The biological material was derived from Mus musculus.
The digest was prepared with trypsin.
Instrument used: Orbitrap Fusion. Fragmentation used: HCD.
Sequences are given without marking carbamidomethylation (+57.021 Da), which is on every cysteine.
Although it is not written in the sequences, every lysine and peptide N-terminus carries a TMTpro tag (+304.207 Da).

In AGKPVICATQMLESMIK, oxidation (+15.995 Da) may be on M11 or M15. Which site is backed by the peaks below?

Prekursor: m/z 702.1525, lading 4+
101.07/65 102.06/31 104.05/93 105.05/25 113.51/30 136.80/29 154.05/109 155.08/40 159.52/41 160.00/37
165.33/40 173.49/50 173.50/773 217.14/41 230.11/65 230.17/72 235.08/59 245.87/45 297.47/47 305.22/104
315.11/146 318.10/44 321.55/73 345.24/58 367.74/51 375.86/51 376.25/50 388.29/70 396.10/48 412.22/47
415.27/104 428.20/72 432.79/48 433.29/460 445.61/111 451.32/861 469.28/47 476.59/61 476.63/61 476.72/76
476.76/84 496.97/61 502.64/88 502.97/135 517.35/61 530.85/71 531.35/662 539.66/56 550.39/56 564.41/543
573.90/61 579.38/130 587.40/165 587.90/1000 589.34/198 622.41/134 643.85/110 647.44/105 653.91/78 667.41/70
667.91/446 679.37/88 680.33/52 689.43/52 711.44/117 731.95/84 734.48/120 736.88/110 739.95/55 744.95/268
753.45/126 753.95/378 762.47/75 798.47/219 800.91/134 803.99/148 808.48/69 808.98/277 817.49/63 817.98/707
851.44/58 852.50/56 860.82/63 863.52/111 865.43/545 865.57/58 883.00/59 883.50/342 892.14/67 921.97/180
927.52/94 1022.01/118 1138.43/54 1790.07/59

M15 fits y3 at 711.44, y4 at 798.47 and b11++ at 883.50; the alternative, M11, fails to. Site assignment: M15 (AGKPVICATQMLESM[+15.9949]IK).

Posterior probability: 0.99
Peaks accounted for:
* 101.07 = immonium Q
* 102.06 = immonium E
* 104.05 = immonium M
* 230.11 = int TQ
* 235.08 = int SM[+15.9949]
* 305.22 = intact tag
* 376.25 = b1
* 433.29 = b3++
* 451.32 = y1
* 531.35 = b5++
* 564.41 = y2
* 579.38 = b6-NH3++
* 587.90 = b6++
* 647.44 = y3-CH4SO
* 667.91 = b7++
* 711.44 = y3
* 734.48 = y4-CH4SO
* 744.95 = b9-H2O++
* 753.95 = b9++
* 798.47 = y4
* 808.98 = b10-H2O++
* 817.98 = b10++
* 863.52 = y5-CH4SO
* 883.50 = b11++
* 927.52 = y5